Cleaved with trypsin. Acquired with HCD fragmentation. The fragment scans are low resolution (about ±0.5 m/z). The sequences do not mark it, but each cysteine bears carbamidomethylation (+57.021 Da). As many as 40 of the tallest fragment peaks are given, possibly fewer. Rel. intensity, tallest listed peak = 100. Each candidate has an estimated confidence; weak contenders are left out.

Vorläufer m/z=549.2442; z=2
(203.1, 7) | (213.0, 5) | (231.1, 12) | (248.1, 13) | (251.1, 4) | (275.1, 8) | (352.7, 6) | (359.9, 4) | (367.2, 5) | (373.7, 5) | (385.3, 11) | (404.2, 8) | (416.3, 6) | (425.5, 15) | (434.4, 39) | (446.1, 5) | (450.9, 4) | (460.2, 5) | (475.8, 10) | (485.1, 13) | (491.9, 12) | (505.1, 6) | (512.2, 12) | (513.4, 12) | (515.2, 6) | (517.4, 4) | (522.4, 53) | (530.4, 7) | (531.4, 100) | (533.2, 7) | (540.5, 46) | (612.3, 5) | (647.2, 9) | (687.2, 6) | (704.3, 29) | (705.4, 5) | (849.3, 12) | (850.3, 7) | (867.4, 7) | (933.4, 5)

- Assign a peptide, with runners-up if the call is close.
  DDYGNETRK
Probability: 0.90
Competing matches: nothing close

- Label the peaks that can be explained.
  540.5 prec-18(2+)
434.4 y7(2+)
704.3 y6
231.1 b2
491.9 y8(2+)
647.2 y5
404.2 y3
203.1 a2
533.2 y4
867.4 y7
352.7 y6(2+)
515.2 y4-18
213.0 b2-18
705.4 y6+i
933.4 b8-18

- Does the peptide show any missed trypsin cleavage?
  Missed cleavages: 1; C-terminal to R8.

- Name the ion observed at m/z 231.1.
  The ion at m/z 231.1 is b2, corresponding to the first 2 residues (DD), charge 1+.

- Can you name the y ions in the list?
  y3, y4, y5, y6, y7 and y8.